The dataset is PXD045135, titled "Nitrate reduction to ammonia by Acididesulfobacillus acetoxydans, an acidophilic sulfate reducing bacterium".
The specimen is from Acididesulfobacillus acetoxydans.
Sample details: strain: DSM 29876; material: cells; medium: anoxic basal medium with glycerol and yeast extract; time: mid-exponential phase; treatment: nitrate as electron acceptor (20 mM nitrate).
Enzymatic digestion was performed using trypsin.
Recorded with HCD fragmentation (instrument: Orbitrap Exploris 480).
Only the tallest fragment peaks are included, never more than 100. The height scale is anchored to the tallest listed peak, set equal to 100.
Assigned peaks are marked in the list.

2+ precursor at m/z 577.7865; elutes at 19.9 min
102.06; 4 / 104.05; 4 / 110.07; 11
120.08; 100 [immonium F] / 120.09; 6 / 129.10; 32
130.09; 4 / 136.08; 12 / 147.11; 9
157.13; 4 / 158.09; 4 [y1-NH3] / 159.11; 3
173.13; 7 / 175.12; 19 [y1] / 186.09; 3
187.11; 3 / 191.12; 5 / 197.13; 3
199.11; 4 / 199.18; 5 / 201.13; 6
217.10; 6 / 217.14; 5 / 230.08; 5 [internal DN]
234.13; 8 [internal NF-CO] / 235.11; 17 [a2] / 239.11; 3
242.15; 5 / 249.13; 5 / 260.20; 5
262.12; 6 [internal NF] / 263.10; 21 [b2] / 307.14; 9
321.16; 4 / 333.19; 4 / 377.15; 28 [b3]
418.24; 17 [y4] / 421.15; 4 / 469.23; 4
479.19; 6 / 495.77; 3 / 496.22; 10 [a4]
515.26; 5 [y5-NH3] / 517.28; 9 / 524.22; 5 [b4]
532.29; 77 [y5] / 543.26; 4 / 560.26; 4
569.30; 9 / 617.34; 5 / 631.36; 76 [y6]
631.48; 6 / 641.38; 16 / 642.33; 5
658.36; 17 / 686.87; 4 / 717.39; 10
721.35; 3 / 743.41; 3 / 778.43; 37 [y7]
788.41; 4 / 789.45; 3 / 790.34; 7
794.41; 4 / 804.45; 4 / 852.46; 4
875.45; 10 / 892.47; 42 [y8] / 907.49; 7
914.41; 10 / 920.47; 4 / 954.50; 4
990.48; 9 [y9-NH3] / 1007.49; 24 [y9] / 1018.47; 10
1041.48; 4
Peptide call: FDNFVNGSVR (prob. 0.99)
Theoretical neutral mass: 1153.5516 Da; Matched intensity: 59%; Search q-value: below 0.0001; Organism: Acididesulfobacillus acetoxydans; Measured neutral mass: 1153.558 Da